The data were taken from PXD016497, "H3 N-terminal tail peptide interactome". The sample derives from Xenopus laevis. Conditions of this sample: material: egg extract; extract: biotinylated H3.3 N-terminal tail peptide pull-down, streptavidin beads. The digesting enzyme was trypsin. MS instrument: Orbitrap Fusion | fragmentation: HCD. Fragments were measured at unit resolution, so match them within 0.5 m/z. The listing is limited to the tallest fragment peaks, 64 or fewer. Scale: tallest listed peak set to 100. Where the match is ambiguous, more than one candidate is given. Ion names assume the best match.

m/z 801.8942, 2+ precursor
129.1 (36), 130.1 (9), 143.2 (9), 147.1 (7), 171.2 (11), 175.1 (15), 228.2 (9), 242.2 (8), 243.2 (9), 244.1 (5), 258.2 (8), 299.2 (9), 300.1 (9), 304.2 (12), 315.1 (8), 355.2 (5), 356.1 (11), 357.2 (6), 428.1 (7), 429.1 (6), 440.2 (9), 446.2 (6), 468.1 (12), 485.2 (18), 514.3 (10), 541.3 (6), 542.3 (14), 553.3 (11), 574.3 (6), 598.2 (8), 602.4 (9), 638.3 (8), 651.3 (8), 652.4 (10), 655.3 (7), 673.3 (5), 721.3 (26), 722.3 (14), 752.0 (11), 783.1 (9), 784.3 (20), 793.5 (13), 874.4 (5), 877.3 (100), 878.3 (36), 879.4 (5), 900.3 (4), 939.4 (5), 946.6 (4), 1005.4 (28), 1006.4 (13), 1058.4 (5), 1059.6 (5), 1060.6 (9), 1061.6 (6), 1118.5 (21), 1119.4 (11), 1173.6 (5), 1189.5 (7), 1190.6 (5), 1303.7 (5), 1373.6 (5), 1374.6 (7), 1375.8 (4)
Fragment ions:
- y1 +R, 175.1
- y2 +E, 304.2
- y5 +SME, 651.3
- y7 +PE, 877.3
- y8 +K, 1005.4
- y9 +L, 1118.5
- y10 +A, 1189.5
- y11 +N, 1303.7
- y11++, 652.4
- b2 +GL, 171.2
- b3 +E, 300.1
- b5 +NA, 485.2
- b6 +L, 598.2
- b5-NH3, 468.1
- a2, 143.2
- y7 iso1, 878.3
- y8 iso1, 1006.4
- y9 iso1, 1119.4
- y10 iso1, 1190.6
Shortlist:
* GLENALKPESMEER - 99%
Calculated mass: 1601.7719 Da
Precursor error: +1.2 ppm
Explained intensity: 46%
Bonds covered: 9 of 13
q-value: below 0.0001
Taxon: Xenopus laevis
Residues the ladder does not order: G1-L2, P8-E9, S10-E12